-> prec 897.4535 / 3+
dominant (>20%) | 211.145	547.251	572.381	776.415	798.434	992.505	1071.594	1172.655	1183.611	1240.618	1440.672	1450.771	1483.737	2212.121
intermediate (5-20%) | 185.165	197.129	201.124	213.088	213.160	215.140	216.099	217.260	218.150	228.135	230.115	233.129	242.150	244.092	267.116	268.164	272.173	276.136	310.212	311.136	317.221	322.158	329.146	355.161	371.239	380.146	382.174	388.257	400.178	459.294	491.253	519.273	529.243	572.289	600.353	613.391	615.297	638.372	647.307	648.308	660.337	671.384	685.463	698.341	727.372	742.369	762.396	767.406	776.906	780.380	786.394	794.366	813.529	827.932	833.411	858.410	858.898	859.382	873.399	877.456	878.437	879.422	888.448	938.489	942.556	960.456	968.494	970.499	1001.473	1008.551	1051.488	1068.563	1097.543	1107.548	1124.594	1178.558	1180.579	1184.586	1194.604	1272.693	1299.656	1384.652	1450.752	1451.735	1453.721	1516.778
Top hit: EAQAFITASQQDEVTEEQILAAVAK (0.99)
Modified residues: none
Elemental formula: C116H188N30O43
Theoretical neutral mass: 2689.3447 Da
Precursor error: -2.2 ppm
Intensity explained: 22%
Bond coverage: 14 of 24
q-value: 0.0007
Protein: Drebrin-like protein A isoform X1 (si:dkey-40c11.2, F1QWF1)
Residues the ladder does not order: E1-Q3, T7-V14, A24-K25
Matched peaks:
1172.655 y11
1071.594 y10
572.381 y6
547.251 b5
942.556 y9
201.124 y2-17
660.337 b6
218.150 y2
459.294 y5
685.463 y7
388.257 y4
311.136 b3-18
329.146 b3
529.243 b5-18
877.456 y16-18^2+
242.150 internal-AAV
317.221 y3
813.529 y8
400.178 b4
382.174 b4-18

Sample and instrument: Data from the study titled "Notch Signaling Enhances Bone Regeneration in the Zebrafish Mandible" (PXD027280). The material is from Danio rerio. Protease: trypsin. Instrument for these spectra: Q Exactive HF. Note that fragments of known charge are reported as if singly charged.